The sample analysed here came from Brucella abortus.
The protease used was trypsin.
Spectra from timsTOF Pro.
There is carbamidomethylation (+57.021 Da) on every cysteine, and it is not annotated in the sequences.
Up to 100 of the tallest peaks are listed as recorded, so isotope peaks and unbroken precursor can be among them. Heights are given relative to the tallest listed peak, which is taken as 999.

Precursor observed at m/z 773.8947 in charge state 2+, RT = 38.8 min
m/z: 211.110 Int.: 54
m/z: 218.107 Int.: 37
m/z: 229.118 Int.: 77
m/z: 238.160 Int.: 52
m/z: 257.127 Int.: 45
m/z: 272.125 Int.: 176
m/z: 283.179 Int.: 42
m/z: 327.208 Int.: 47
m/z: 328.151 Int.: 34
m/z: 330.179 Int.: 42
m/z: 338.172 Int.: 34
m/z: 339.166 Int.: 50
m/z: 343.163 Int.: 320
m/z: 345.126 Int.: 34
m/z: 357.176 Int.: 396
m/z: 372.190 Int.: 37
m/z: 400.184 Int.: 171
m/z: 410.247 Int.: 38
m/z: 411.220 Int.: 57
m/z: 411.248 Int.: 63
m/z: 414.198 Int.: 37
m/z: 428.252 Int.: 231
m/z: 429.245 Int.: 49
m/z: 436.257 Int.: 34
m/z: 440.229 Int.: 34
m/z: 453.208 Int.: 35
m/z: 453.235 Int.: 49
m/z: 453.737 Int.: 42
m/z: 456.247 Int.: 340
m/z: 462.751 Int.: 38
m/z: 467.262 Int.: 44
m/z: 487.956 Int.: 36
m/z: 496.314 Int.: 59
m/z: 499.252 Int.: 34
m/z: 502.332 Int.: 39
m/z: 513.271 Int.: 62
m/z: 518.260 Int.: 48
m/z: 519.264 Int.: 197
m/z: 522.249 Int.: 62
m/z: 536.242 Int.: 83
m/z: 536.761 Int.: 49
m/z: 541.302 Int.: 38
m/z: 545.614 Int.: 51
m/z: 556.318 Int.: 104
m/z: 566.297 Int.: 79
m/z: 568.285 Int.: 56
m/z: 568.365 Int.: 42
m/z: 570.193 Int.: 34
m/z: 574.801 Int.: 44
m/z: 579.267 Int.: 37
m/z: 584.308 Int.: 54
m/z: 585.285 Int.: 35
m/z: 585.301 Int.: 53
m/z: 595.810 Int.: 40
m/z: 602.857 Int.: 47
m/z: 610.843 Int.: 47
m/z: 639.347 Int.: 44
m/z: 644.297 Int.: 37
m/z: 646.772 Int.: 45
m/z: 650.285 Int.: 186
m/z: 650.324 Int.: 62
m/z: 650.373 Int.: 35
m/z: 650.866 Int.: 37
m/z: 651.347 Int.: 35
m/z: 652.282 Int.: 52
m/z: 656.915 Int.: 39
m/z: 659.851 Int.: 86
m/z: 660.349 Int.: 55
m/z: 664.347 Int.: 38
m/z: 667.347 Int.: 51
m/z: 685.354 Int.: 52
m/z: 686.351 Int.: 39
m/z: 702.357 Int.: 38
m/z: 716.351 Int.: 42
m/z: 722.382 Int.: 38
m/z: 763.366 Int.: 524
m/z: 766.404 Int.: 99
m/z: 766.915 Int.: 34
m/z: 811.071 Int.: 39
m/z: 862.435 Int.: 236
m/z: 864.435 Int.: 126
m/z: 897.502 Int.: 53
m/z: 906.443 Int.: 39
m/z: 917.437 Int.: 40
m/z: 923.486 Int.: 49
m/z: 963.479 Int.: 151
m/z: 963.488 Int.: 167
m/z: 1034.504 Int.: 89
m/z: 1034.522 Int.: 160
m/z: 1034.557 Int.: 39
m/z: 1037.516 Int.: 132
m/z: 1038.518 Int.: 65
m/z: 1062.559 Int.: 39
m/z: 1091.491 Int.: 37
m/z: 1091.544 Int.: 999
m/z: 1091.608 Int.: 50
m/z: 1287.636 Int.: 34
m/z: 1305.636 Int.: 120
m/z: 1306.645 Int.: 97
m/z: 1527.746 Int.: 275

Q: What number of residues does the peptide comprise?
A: 15 residues.

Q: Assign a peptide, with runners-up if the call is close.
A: GALDVGATVINEEMK
How sure: 99%

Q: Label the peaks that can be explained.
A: internal LD (229.12), internal DVG (272.13), b4-H2O (339.17), internal DVGA (343.16), b4 (357.18), a5 (428.25), b5 (456.25), b6 (513.27), y4 (536.24), b7-H2O (566.30), b7 (584.31), y11(2+) (595.81), y5 (650.29), b8-H2O (667.35), b8 (685.35), y6 (763.37), b9-H2O (766.40), y7 (862.44), b10 (897.50), y8 (963.48), y9 (1034.52), y10 (1091.54), y12-H2O (1287.64), y12 (1305.64), y12 M+1 (1306.65)

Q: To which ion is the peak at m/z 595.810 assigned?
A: The peak at m/z 595.810 is assigned to y11(2+), which represents the last 11 residues (VGATVINEEMK), charge 2+.